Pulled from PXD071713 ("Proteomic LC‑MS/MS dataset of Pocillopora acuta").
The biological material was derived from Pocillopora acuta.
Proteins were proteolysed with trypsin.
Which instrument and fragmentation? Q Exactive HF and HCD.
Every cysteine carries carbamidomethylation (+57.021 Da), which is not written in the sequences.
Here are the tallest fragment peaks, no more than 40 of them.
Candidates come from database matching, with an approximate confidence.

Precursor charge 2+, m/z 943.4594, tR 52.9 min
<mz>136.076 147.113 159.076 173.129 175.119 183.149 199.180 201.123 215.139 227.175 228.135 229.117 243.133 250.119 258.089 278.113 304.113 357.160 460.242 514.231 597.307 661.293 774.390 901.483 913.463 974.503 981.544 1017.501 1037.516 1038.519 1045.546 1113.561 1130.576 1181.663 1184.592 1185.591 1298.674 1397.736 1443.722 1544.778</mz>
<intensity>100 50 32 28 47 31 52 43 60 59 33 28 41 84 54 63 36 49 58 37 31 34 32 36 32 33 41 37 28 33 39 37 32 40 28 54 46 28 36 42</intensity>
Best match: NYSEFSLASLLFYGM[+15.9949]K, 90%
Mods: oxidation on M15; Formula: C88H128N18O26S; Explained intensity: 34%; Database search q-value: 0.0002; Observed mass: 1884.904 Da; Order not fixed by the main ion series: N1-Y2, S3-L7, S9-L10, Y13-M15
Ion assignments: Imm-Y at 136.08, a2 at 250.12, b2 at 278.11, y1 at 147.11, y9-CH4SO at 981.54, y11-CH4SO at 1181.66, y9 at 1045.55, y4 at 514.23, y5 at 661.29, y8 at 974.50, y6 at 774.39, y5-CH4SO at 597.31